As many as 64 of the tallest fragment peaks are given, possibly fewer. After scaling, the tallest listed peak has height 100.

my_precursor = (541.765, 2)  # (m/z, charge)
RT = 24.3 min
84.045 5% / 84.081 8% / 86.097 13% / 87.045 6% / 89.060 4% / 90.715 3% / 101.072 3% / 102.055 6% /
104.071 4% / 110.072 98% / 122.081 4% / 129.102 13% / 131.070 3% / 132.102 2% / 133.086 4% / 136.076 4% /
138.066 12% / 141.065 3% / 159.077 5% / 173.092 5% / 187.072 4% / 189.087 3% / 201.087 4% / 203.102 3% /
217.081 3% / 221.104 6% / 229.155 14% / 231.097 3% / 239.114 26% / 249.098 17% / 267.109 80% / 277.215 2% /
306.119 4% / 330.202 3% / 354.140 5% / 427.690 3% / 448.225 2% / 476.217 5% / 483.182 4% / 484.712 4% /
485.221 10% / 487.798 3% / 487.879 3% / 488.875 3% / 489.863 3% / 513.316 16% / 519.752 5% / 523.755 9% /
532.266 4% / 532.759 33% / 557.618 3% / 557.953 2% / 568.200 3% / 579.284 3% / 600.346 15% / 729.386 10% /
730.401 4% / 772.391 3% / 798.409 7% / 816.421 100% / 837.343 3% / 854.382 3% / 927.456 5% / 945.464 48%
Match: HESEGGRTPL, probability 99%
Modified residues: none
Matched intensity: 75%
Backbone bonds with an ion: 7 of 9
Matched peaks:
- 84.045: E-H2O immonium
- 86.097: L/I immonium
- 102.055: E immonium
- 110.072: H immonium
- 132.102: y1
- 159.077: internal EG-CO
- 187.072: internal EG
- 189.087: internal ES-CO
- 217.081: internal ES
- 229.155: y2
- 239.114: a2
- 249.098: b2-H2O
- 267.109: b2
- 330.202: y3
- 354.140: b3
- 427.690: b8^2
- 476.217: b9^2
- 483.182: b4
- 532.759: precursor-H2O^2
- 600.346: y6
- 729.386: y7
- 798.409: y8-H2O
- 816.421: y8
- 837.343: b8-NH3
- 854.382: b8
- 927.456: y9-H2O
- 945.464: y9

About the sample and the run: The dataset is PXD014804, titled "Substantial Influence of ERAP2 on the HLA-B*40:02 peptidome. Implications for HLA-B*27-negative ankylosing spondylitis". Material from Homo sapiens was analysed. The sample: strain: HMy2.C1R transfected with HLA-B*40:02; material: B lymphoblastoid cells; extract: HLA class I-bound peptides (W6/32 immunoaffinity, acid elution). Digestion enzyme: none used. Instrument: Q Exactive; fragmentation: HCD.